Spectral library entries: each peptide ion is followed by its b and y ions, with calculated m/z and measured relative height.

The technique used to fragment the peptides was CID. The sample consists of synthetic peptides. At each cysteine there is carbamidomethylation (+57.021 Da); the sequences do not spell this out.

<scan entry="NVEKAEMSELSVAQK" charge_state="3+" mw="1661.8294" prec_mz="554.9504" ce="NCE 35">
<mz>1320.6827 1218.5671 1192.5878 1131.5350 1018.4510 992.5081 889.4084 861.4677 802.3763 774.4356 758.8692 725.3663 694.8400 671.3359 660.8450 659.3214 645.3930 609.7872 566.2712 561.2790 542.2933 532.3090 509.7291 496.7577 471.2562 445.2769 445.2078 431.2375 401.6918 387.7214 346.2085 343.1612 336.1716 323.2001 275.1714 266.6581 236.1317 223.1421 214.1186</mz>
<RelativeIntensity>2 1 4 3 119 7 38 37 56 82 124 999 104 66 42 62 334 87 67 8 15 539 311 47 28 237 237 71 38 27 153 23 16 62 28 12 2 1 152</RelativeIntensity>
<assignment>"y12" "b11" "y11" "b10" "b9" "y9" "b8" "y8" "b7" "y7" "b14++" "y13++" "b13++" "b6" "y12++" "b12++" "y6" "b11++" "b10++" "y10++" "b5" "y5" "b9++" "y9++" "b4" "y4" "b8++" "y8++" "b7++" "y7++" "y3" "b3" "b6++" "y6++" "y2" "y5++" "b4++" "y4++" "b2"</assignment>
</scan>

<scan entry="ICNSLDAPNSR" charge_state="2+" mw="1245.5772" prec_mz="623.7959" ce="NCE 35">
<mz>1133.5004 1072.4728 985.4407 973.4697 871.3978 859.4268 774.3451 772.3948 703.3079 659.3107 588.2810 567.2538 544.2838 487.2385 475.1969 473.2467 430.2170 388.1649 386.7010 376.1939 330.1590 274.1220 272.6455 262.1510</mz>
<RelativeIntensity>19 29 16 813 19 275 281 293 348 999 338 407 703 25 193 900 29 71 10 20 14 272 13 25</RelativeIntensity>
<assignment>"y10" "b10" "b9" "y9" "b8" "y8" "b7" "y7" "b6" "y6" "b5" "y10++" "y5" "y9++" "b4" "y4" "y8++" "b3" "y7++" "y3" "y6++" "b2" "y5++" "y2"</assignment>
</scan>

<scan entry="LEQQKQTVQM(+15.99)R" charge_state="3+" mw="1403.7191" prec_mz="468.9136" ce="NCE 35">
<mz>955.5208 906.4825 856.4523 778.3876 755.4046 650.3290 646.3248 627.3461 615.8110 581.8035 549.2814 542.2933 517.7742 499.2511 478.2640 453.7449 450.2129 428.7298 389.6974 378.2060 371.1925 325.6682 322.1544 314.1767 275.1443 243.1339 225.6101 175.1190</mz>
<RelativeIntensity>6 2 25 11 22 99 230 45 4 999 152 19 158 51 46 104 553 138 28 38 61 16 43 8 24 243 14 5</RelativeIntensity>
<assignment>"b8" "y7" "b7" "y6" "b6" "y5" "y10++" "b5" "b10++" "y9++" "y4" "b9++" "y8++" "b4" "b8++" "y7++" "y3" "b7++" "y6++" "b6++" "b3" "y5++" "y2" "b5++" "y4++" "b2" "y3++" "y1"</assignment>
</scan>

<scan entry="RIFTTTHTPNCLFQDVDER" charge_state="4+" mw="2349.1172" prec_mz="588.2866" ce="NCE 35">
<mz>1097.5153 1040.9733 1023.9887 1021.4949 967.4391 966.4753 958.5105 916.9410 916.9152 908.4108 866.3914 859.4276 857.4628 795.3983 761.3424 747.3381 721.8641 720.4039 694.3179 665.3221 648.2879 645.2952 644.6526 633.2839 611.6298 611.6126 573.2875 544.2474 530.6013 528.2853 518.3085 518.2569 511.2511 481.5785 479.7589 454.7090 443.8838 429.2350 419.1885 417.2609 390.5403 381.1748 320.1750 317.1456 310.1818 304.1616 270.1924 259.6579 259.6321 210.0979 209.1341 175.1190</mz>
<RelativeIntensity>2 3 9 6 4 8 11 148 148 153 9 92 15 424 538 581 999 30 32 403 28 94 21 352 90 90 170 57 177 29 221 221 39 462 26 204 149 22 214 48 33 154 10 30 10 46 77 23 23 4 10 27</RelativeIntensity>
<assignment>"y18++" "y17++" "b17++" "y8" "y16++" "b16++" "b8" "b15++" "y15++" "y7" "y14++" "b14++" "b7" "b13++" "y6" "y12++" "b12++" "b6" "y17+++" "b11++" "y10++" "y16+++" "b16+++" "y5" "b15+++" "y15+++" "b14+++" "y13+++" "b13+++" "b9++" "b4" "y4" "y8++" "b12+++" "b8++" "y7++" "b11+++" "b7++" "y3" "b3" "b10+++" "y6++" "b8+++" "y5++" "b5++" "y2" "b2" "b4++" "y4++" "y3++" "b3++" "y1"</assignment>
</scan>

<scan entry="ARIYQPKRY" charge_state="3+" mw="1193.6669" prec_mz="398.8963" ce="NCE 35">
<mz>967.5359 857.4992 854.4519 729.4042 691.3886 632.3515 563.3300 504.2929 484.2716 466.2773 429.2532 427.7296 365.2057 346.1979 341.2296 338.1823 316.6794 282.1686 252.6501 233.6423 228.1455 182.0812 171.1184</mz>
<RelativeIntensity>3 5 4 1 27 218 999 451 154 130 3 32 5 11 134 109 74 405 24 23 68 8 1</RelativeIntensity>
<assignment>"y7" "b7" "y6" "b6" "y5" "b5" "y4" "b4" "y7++" "y3" "b7++" "y6++" "b6++" "y5++" "b3" "y2" "b5++" "y4++" "b4++" "y3++" "b2" "y1" "b3++"</assignment>
</scan>

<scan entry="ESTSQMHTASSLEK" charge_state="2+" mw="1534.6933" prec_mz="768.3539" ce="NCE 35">
<mz>1389.5951 1260.5525 1218.5784 1147.4684 1131.5463 1060.4364 1003.4877 973.4044 902.3672 872.4472 801.3196 735.3883 703.8326 695.3012 664.2607 660.3167 634.3406 609.7928 563.3035 533.2202 502.2475 476.2715 389.2395</mz>
<RelativeIntensity>325 105 157 39 141 28 471 34 74 999 289 922 355 237 71 591 273 285 194 67 35 112 44</RelativeIntensity>
<assignment>"b13" "b12" "y11" "b11" "y10" "b10" "y9" "b9" "b8" "y8" "b7" "y7" "y13++" "b13++" "b6" "y12++" "y6" "y11++" "y5" "b5" "y9++" "y4" "y3"</assignment>
</scan>